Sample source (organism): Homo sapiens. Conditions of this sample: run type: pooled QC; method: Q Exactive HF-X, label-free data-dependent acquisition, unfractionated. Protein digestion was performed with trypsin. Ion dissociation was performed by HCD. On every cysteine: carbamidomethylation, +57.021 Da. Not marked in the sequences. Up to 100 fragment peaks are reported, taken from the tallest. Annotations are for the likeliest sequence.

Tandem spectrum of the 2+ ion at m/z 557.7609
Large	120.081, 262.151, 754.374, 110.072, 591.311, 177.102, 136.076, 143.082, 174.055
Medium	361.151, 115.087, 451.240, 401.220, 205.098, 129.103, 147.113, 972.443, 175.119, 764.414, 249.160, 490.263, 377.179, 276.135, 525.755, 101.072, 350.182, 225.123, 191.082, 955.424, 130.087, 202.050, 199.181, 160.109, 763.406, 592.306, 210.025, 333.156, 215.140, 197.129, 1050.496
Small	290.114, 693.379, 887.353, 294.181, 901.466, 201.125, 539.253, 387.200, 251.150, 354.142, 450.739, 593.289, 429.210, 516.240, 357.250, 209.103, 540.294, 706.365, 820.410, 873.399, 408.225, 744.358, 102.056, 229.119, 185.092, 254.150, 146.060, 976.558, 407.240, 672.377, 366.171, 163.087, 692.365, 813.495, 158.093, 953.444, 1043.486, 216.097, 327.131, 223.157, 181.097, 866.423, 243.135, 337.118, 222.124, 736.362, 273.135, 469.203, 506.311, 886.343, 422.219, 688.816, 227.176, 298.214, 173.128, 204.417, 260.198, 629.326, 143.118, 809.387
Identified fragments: 175.119: y1 +R, 262.151: y2 +S, 377.179: y3 +D, 490.263: y4 +I, 591.311: y5 +T, 754.374: y6 +Y, 972.443: y7 +W(+31.99), 1043.486: y8 +A, 143.082: b2 +AA, 361.151: b3 +W(+31.99), 158.093: y1-NH3, 736.362: y6-H2O, 955.424: y7-NH3, 115.087: a2, 333.156: a3, 136.076: imm(Y)
Call: AAW(+31.99)YTIDSR
Chance of being right: 90%
Mods: dioxidation on W3 | Matched intensity: 31% | Bond coverage: 8 of 8 | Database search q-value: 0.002 | Protein: Titin (TTN, Q8WZ42) | Taxon: Homo sapiens | Measured neutral mass: 1113.507 Da